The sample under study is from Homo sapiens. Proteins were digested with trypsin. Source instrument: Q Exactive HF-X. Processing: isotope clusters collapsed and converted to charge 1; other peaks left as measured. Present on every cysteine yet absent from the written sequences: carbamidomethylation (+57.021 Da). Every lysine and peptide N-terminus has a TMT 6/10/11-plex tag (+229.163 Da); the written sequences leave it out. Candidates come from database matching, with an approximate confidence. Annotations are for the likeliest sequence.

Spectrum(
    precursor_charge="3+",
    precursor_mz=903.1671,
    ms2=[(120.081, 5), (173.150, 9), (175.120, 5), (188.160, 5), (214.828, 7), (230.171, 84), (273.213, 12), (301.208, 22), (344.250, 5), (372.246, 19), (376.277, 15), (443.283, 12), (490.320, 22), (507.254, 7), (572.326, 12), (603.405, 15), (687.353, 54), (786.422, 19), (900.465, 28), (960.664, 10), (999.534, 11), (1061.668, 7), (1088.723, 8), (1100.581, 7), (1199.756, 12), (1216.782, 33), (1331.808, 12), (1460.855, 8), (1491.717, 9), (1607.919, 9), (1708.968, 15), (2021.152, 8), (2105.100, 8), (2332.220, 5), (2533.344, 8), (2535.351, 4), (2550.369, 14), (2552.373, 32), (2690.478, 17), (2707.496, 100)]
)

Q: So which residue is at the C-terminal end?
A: That is lysine (K).

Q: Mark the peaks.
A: 120.081 is immonium F | 230.171 is cleaved tag | 273.213 is a1 | 301.208 is b1 | 344.250 is a2 | 372.246 is b2 | 376.277 is y1 | 443.283 is b3 | 490.320 is y2 | 572.326 is b4 | 603.405 is y3 | 687.353 is b5 | 786.422 is b6 | 900.465 is b7 | 960.664 is y4 | 999.534 is b8 | 1088.723 is y5 | 1100.581 is b9 | 1199.756 is y6-NH3 | 1216.782 is y6 | 1331.808 is y7 | 1460.855 is y8 | 1491.717 is b12 | 1607.919 is y9 | 1708.968 is y10 | 2021.152 is y13 | 2105.100 is b15 | 2332.220 is b17 | 2707.496 is parent

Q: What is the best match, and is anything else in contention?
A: {"AAAEDVNVTFEDQQKINK": 0.99}